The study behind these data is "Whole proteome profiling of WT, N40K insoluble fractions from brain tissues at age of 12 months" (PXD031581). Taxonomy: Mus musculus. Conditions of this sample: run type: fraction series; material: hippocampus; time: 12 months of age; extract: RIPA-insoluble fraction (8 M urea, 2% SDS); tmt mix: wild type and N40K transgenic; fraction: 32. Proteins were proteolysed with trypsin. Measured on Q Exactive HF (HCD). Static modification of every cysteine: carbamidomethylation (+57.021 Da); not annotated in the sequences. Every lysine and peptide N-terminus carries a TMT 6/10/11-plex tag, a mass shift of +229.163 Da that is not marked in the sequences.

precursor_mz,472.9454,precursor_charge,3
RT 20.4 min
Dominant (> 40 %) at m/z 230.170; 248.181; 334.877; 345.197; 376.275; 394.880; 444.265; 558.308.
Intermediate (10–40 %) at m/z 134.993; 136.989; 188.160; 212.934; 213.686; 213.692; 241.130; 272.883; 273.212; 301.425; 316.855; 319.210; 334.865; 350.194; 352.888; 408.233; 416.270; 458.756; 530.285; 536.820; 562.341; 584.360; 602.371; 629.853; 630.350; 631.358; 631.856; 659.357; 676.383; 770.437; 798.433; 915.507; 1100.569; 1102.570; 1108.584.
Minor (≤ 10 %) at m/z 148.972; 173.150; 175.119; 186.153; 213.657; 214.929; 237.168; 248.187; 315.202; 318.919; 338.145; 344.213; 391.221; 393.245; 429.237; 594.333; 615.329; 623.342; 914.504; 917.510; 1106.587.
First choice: DVNTREPK (99%)
Molecular formula: C55[13C]8H107N15[15N]2O19
Error: +0.4 ppm
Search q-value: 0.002
Source protein: Serine/threonine-protein phosphatase 6 catalytic subunit (Ppp6c, Q9CQR6)
Taxon: Mus musculus
Precursor neutral mass: 1415.814 Da
Order taken from the database: none
Ion assignments:
230.170,cleaved tag
237.168,y2++
345.197,b1
376.275,y1
408.233,b5++
416.270,a2
444.265,b2
536.820,y7++
558.308,b3
584.360,y3-H2O
602.371,y3
631.358,a4
659.357,b4
798.433,b5-NH3